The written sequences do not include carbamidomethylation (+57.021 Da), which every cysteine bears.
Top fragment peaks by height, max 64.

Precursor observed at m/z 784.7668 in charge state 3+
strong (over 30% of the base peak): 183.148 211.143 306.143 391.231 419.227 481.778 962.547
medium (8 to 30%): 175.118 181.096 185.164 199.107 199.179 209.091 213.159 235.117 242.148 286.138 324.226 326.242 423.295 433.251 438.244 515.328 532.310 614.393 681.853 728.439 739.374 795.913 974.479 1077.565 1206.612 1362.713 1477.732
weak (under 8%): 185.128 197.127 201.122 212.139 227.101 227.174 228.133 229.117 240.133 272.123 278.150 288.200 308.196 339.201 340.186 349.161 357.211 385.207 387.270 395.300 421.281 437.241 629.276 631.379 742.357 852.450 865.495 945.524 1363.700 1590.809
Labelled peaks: 175.118 = y(1), 183.148 = int(PL-CO), 185.164 = int(LV-CO), 199.107 = a(2), 199.179 = int(LL-CO), 201.122 = int(LD-CO), 209.091 = b(2)-H2O, 211.143 = int(PL), 213.159 = int(LV), 227.101 = b(2), 227.174 = int(LL), 228.133 = int(VGA), 229.117 = int(LD), 235.117 = int(PH), 272.123 = int(DGV), 286.138 = int(LDG), 288.200 = y(2), 306.143 = b(3)-H2O, 308.196 = int(PPL), 324.226 = int(PLL), 326.242 = int(LLV), 349.161 = int(PHN), 385.207 = int(LDGV), 387.270 = y(3), 419.227 = b(4)-H2O, 421.281 = int(PPLL), 423.295 = int(PLLV), 433.251 = y(8)^2, 437.241 = b(4), 481.778 = y(9)^2, 515.328 = y(5), 532.310 = b(5)-H2O, 614.393 = y(6), 631.379 = b(6)-H2O, 681.853 = y(13)^2, 728.439 = y(7), 739.374 = y(14)^2, 795.913 = y(15)^2, 852.450 = y(16)^2, 865.495 = y(8), 945.524 = y(9)-NH3, 962.547 = y(9), 1077.565 = y(10), 1206.612 = y(11), 1362.713 = y(13), 1477.732 = y(14), 1590.809 = y(15)
Shortlist:
1) EPPLLVILDGVEDPHNVGAVLR, probability 0.99
Mods: none | Chemical formula: C106H174N28O32 | Calculated monoisotopic mass: 2351.2849 Da | Explained intensity: 84% | Backbone bonds with an ion: 16 of 21 | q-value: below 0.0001 | Observed mass: 2351.279 Da | Residues whose order the peaks leave open: E1-P2, P3-L4, L5-V6, G10-V11, G18-A19

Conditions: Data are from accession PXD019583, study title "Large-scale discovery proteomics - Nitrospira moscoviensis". The sample was prepared from Nitrospira moscoviensis. Experimental condition: run type: fraction series; strain: M-1; genome: NZ_CP011801.1; material: cells; medium: NOB mineral salts medium with nitrite; setting: membrane bioreactor, steady state; extract: soluble protein fraction, high pH reversed-phase fractionated; fraction: high pH fraction 6. Digest: trypsin. The peptides were measured on Q Exactive.